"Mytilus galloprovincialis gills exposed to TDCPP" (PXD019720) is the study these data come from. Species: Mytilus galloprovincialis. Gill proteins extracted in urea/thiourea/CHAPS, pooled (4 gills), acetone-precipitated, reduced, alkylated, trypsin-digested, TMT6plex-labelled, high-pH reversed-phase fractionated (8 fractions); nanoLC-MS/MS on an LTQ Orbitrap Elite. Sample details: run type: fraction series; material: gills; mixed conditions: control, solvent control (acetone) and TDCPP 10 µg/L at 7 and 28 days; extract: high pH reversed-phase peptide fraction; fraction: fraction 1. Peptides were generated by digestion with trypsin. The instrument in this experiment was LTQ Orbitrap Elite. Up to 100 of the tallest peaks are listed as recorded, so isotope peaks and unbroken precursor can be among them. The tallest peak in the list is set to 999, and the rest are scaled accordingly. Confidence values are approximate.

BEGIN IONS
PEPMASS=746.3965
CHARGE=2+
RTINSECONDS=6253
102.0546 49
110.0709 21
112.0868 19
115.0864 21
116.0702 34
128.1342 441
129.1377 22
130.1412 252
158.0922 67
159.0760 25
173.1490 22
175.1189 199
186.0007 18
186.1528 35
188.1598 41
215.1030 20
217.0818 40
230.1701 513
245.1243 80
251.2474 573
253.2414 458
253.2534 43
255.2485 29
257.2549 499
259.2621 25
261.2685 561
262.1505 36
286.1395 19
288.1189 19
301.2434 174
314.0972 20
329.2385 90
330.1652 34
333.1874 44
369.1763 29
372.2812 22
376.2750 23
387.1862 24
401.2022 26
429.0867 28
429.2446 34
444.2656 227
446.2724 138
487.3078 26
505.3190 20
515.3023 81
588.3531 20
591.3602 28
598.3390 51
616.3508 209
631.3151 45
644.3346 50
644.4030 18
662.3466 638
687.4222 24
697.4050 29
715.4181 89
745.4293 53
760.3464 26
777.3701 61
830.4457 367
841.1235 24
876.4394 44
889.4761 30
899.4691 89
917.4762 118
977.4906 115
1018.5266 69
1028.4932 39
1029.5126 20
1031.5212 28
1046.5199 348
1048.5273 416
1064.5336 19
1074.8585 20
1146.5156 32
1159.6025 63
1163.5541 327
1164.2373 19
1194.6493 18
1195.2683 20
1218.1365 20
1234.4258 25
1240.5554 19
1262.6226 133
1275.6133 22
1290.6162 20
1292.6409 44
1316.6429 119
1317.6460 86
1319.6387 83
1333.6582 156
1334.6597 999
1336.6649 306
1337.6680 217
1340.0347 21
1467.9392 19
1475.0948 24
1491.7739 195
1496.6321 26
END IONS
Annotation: 175.1189 = y1; 262.1505 = y2; 333.1874 = y3; 446.2724 = y4; 662.3466 = y6; 777.3701 = y7; 876.4394 = y8; 977.4906 = y9; 1048.5273 = y10; 1163.5541 = y11; 329.2385 = b1; 444.2656 = b2; 515.3023 = b3; 616.3508 = b4; 715.4181 = b5; 830.4457 = b6; 917.4762 = b7; 1046.5199 = b8; 1159.6025 = b9; 158.0922 = y1-NH3; 245.1243 = y2-NH3; 429.2446 = y4-NH3; 644.3346 = y6-H2O; 760.3464 = y7-NH3; 598.3390 = b4-H2O; 697.4050 = b5-H2O; 899.4691 = b7-H2O; 301.2434 = a1; 487.3078 = a3; 588.3531 = a4; 687.4222 = a5; 1018.5266 = a8; 159.0760 = int. AS; 215.1030 = int. VD; 217.0818 = int. SE; 288.1189 = int. DAT; 330.1652 = int. SEL; 387.1862 = int. DATV; 401.2022 = int. SELA; 102.0546 = imm(E); 112.0868 = imm(R-NH3); 230.1701 = cleaved tag; 128.1342 = reporter; 129.1377 = reporter; 130.1412 = reporter
Likeliest peptide: (tmt)-VDATVDSELASR (confidence 0.99)
Mods: a TMT 6/10/11-plex tag on the N-terminus | Elemental formula: C59[13C]4H107N16[15N]O24 | Precursor error: +0.3 ppm | Cleavages seen: 11 of 11 | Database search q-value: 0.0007 | Protein's organism: Mytilus galloprovincialis